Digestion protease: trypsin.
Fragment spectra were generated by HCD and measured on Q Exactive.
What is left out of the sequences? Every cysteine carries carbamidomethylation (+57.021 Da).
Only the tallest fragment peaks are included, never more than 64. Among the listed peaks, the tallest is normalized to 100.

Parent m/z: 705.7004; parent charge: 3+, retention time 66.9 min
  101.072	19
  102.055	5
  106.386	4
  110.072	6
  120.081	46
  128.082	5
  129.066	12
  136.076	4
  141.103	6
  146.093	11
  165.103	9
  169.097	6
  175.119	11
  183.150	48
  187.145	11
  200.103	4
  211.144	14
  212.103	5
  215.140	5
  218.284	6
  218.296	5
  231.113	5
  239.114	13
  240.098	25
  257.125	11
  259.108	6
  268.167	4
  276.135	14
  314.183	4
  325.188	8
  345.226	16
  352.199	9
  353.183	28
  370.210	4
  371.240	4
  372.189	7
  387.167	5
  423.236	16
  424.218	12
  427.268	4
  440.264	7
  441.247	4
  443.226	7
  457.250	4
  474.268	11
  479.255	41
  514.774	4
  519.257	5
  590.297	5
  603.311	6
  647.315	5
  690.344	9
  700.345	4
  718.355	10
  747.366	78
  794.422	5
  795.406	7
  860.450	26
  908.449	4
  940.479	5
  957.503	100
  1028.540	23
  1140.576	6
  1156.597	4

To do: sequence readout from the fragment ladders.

The neutral mass is 2114.079 Da for the 3+ precursor at m/z 705.7004.

y ladder, starting at 19.018 for water plus a proton, read from the C-terminus:
y1 175.119: +156.101 = R
y3 345.226: +170.107 = a gap that may be A + V, or G + L/I (this step gives no order)
y4 474.268: +129.042 = E
y5 603.311: +129.043 = E
y6 690.344: +87.033 = S
y7 747.366: +57.022 = G
y8 860.450: +113.084 = L/I
y9 957.503: +97.053 = P
y10 1028.540: +71.037 = A
y11 1156.597: +128.057 = Q
Whole peptide (MH+) minus the last y ion: 958.49 = an unresolved gap

b ladder, read from the N-terminal end, beginning with a proton (1.007):
b2 257.125: +256.118 = possibly Q + Q
b3 370.210: +113.085 = L/I
b4 441.247: +71.037 = A

From b 441.247, y 1156.597 and the neutral mass: 518.25 = an unresolved gap

These singly charged ions give only part of the sequence: {256.118}LA{518.25}QAPLGSEE{170.107}R. L stands for leucine or isoleucine, which have the same mass.

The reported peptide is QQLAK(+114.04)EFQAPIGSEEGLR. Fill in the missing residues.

256.118: QQ, 256.117 by calculation
518.25: K(+114.04)EF, 518.249 by calculation
170.107: GL, 170.106 by calculation
Its calculated mass is 2114.076 Da, and the precursor gives 2114.079.

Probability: 99%
What each peak is:
957.50 y9
747.37 y7
183.15 int(PI-CO)
120.08 imm F
479.26 y9^2
353.18 b3-NH3
860.45 y8
240.10 b2-NH3
1028.54 y10
101.07 a1
423.24 b4-H2O
345.23 y3
211.14 int(PI)
276.14 int(FQ)
239.11 b2-H2O
424.22 b4-NH3
257.13 b2
175.12 y1
474.27 y4
690.34 y6
352.20 b3-H2O
372.19 int(K(+114.04)E)
795.41 b6-NH3
443.23 int(AK(+114.04)E)
141.10 int(AP-CO)
169.10 int(AP)
1140.58 b9-H2O
603.31 y5
940.48 y9-NH3
794.42 b6-H2O
519.26 int(K(+114.04)EF)
102.06 imm E
590.30 int(AK(+114.04)EF)
647.32 int(K(+114.04)EFQ)
441.25 b4
1156.60 y11
314.18 int(AK(+114.04))
427.27 int(LAK(+114.04))
370.21 b3
200.10 int(QA)
268.17 int(PIG)
514.77 y10^2